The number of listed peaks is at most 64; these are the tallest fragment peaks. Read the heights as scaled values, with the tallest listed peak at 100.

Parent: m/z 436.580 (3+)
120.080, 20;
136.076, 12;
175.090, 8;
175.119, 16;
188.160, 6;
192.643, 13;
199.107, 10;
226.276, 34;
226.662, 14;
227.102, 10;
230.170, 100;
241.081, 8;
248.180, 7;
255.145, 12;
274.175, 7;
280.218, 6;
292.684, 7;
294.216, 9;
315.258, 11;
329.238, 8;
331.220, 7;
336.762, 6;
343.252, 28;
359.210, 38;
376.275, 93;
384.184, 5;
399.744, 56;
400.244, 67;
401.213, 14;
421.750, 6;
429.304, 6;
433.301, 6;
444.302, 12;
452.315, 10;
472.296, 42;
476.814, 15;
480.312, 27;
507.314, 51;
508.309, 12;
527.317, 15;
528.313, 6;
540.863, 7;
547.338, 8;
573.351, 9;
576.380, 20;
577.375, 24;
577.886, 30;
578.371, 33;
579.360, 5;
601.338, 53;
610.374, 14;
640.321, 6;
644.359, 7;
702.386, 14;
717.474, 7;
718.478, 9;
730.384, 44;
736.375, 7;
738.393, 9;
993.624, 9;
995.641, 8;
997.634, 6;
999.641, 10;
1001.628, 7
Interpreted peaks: 376.275: y1 +K[TMT6plex]; 507.314: y2 +M; 359.210: b1 +[TMT6plex]-E; 472.296: b2 +I; 601.338: b3 +E; 730.384: b4 +E; 331.220: a1; 444.302: a2; 702.386: a4; 230.170: cleaved tag
Possible peptides:
  [TMT6plex]-EIEEAMK[TMT6plex] | 98%
Formula: C51[13C]8H100N10[15N]2O18S
Monoisotopic mass: 1306.7208 Da
Protein match: Serine/arginine-rich splicing factor 11 (SRSF11, Q05519)
Location: 218-224
Order taken from the database: none

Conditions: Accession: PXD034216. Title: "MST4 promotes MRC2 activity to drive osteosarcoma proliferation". The analysed material came from Homo sapiens. Sample details: strain: SaOS-2; material: osteosarcoma cells; tmt mix: MST4 overexpression and empty vector control, three replicates each. Digestion protease: trypsin. Data were collected with HCD fragmentation on Orbitrap Fusion.